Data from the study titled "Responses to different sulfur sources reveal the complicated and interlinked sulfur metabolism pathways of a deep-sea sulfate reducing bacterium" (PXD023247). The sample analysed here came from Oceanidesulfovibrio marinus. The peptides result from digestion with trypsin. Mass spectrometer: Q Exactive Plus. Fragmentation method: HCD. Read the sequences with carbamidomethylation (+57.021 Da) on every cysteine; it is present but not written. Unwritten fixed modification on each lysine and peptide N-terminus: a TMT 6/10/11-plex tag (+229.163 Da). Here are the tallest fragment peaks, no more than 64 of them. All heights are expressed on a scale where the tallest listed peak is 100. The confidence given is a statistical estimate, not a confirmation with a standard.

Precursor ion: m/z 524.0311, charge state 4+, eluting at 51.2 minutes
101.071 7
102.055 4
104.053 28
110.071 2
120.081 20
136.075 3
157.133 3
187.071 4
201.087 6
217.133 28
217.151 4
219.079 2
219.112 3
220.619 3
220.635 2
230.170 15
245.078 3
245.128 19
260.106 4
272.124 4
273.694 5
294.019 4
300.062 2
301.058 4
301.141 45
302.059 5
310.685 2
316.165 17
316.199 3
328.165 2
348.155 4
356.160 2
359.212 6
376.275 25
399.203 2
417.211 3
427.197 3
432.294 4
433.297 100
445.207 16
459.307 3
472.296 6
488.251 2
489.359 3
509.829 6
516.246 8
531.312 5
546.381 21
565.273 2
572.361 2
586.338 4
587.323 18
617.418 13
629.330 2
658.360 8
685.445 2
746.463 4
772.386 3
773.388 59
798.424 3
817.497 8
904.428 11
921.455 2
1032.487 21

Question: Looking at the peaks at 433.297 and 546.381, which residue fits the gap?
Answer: Between the peaks lies a gap of 113.084, matching leucine or isoleucine (L/I), for which the residue mass is 113.084.

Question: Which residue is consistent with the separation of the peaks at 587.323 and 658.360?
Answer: That is a gap of 71.037, so it matches alanine (A) (residue mass 71.037).

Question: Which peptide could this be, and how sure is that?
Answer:
1) EIDADMQPFAEALGK [almost certain]

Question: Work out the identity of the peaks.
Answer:
y2+ 433.297
b5+ 773.388
internal PF-CO 217.133
imm M 104.053
y1+ 376.275
y3+ 546.381
b7+ 1032.487
imm F 120.081
internal PF 245.128
b3+ 587.323
internal PFA 316.165
internal PFAE 445.207
intact tag 230.170
y4+ 617.418
b6+ 904.428
internal PFAEA 516.246
y6+ 817.497
b4+ 658.360
imm Q 101.071
b1+ 359.212
b2+ 472.296
internal AE 201.087
y3++ 273.694
y8++ 531.312
y5+ 746.463
y9-H2O++ 586.338
internal AEA 272.124
internal FAE 348.155
imm E 102.055
y2++ 217.151
internal DA 187.071
internal MQ 260.106
internal FA 219.112
internal PFAEAL 629.330

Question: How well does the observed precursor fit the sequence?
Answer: The theoretical m/z is 524.0302, which gives an error of +1.7 ppm.

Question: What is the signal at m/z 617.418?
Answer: m/z 617.418, ion y4+, the last 4 residues (ALGK), charge 1+.